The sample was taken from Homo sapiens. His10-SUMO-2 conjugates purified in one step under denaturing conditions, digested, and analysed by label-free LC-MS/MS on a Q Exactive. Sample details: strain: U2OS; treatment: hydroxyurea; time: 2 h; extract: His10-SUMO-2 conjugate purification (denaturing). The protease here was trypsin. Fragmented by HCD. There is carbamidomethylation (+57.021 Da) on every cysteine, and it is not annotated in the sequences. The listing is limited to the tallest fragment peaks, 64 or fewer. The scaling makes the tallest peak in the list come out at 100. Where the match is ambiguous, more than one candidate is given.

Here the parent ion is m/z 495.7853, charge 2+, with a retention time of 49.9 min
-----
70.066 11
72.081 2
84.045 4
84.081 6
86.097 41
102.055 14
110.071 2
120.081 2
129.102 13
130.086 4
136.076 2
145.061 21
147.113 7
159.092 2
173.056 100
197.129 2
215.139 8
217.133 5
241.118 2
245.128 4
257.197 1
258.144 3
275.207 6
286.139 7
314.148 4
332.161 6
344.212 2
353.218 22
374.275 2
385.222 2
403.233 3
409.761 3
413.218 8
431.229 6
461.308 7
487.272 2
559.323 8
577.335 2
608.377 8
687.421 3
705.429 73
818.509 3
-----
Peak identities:
y1 147.113
y2 275.207
y3 374.275
y4 461.308
y5 608.377
y6 705.429
y6^2 353.218
y7 818.509
y7^2 409.761
b1 173.056
b2 286.139
y1-H2O 129.102
y1-NH3 130.086
y2-H2O 257.197
y6-H2O 687.421
y6-H2O^2 344.212
a1 145.061
a2 258.144
precursor-NH3^2 487.272
PF-CO internal 217.133
PF internal 245.128
PFS-H2O internal 314.148
PFS internal 332.161
PFSV internal 431.229
PFSVK internal 559.323
Imm-P 70.066
Imm-V 72.081
Imm-E-H2O 84.045
Imm-K-NH3 84.081
Imm-L/I 86.097
Imm-E 102.055
Imm-F 120.081
Interpretation: [Carbamyl]-EIPFSVKK, confident, 99%
Elemental formula: C46H75N11O13 | Precursor error: +1.5 ppm | Share of listed intensity explained: 92% | Cleavages seen: 7 of 7 | Source protein: MYND-type zinc finger-containing chromatin reader ZMYND8 (ZMYND8, Q9ULU4) | Protein positions: 327-334 | Measured neutral mass: 989.556 Da